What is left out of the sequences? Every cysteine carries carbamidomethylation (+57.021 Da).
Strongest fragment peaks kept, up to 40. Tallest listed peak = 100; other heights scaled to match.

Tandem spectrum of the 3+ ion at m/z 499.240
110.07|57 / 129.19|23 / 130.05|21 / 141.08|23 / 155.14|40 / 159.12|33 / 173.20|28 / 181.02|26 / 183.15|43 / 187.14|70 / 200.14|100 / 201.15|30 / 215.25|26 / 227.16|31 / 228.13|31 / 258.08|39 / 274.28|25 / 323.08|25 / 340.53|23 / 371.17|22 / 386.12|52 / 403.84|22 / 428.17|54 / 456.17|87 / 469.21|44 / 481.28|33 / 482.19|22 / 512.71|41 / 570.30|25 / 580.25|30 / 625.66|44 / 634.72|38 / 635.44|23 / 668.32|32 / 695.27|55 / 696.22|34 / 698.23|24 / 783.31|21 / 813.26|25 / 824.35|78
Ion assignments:
580.25  y4
695.27  y5 +D
824.35  y6 +E
469.21  y7^2 +L
512.71  y8^2 +S
570.30  y9^2 +D
634.72  y10^2 +E
129.19  y1-H2O
403.84  y6-H2O^2
783.31  b7-H2O
200.14  a2
Top hit: NLEDSLEDYNRK
Reliability: secure, 99%
Cleavages seen: 7 of 11; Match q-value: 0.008; Measured neutral mass: 1494.698 Da

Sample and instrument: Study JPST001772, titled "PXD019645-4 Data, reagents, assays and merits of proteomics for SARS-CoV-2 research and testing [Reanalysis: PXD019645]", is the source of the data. The digesting enzyme was trypsin. MS used: Orbitrap Fusion Lumos. Fragment tolerance: 0.5 m/z.